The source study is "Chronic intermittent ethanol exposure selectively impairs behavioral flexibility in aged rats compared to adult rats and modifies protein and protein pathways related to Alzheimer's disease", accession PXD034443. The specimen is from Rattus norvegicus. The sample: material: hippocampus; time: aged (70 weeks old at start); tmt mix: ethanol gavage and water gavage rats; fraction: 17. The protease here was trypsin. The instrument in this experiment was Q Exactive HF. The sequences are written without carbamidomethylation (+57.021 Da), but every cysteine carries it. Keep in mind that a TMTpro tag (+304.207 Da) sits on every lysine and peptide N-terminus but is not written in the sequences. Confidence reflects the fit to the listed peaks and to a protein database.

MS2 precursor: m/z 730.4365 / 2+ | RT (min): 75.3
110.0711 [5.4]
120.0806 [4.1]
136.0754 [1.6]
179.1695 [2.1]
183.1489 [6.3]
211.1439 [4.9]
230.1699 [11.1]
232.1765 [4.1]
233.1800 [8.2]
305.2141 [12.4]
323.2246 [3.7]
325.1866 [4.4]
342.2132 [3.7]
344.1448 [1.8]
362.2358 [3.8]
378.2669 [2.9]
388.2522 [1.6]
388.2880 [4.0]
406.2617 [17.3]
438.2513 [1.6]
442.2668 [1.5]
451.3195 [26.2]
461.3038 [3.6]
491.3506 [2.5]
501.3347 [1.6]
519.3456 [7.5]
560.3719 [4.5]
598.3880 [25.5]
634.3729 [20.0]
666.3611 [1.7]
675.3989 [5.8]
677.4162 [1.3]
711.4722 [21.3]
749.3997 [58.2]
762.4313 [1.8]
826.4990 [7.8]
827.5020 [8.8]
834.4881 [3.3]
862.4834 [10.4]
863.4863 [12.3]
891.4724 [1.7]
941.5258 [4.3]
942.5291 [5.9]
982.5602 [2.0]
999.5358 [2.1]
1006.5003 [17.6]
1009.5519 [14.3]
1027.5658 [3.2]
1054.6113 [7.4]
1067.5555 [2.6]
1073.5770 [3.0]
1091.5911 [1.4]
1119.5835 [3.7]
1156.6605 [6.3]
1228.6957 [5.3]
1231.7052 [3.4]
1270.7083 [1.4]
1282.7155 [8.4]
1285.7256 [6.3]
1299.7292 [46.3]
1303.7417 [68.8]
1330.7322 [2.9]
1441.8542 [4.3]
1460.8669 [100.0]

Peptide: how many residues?
The peptide is 7 residues long.

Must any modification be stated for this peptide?
Nope.

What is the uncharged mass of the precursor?
It comes to 1458.858 Da, via (m/z − 1.00728) × 2.

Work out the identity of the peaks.
451.32 = y1 +K; 598.39 = y2 +F; 711.47 = y3 +I; 826.50 = y4 +D; 941.53 = y5 +D; 1054.61 = y6 +I; 406.26 = b1 +T; 519.35 = b2 +I; 634.37 = b3 +D; 749.40 = b4 +D; 862.48 = b5 +I; 1009.55 = b6 +F; 501.33 = b2-H2O; 378.27 = a1; 491.35 = a2; 834.49 = a5; 344.14 = int. IDD; 120.08 = F immonium; 305.21 = tag ion

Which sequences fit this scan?
1. TIDDIFK [0.99]

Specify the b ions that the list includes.
b1, b2, b3, b4, b5 and b6.

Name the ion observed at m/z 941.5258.
The peak at m/z 941.5258 is the ion y5, which here means the last 5 residues (DDIFK), charge 1+.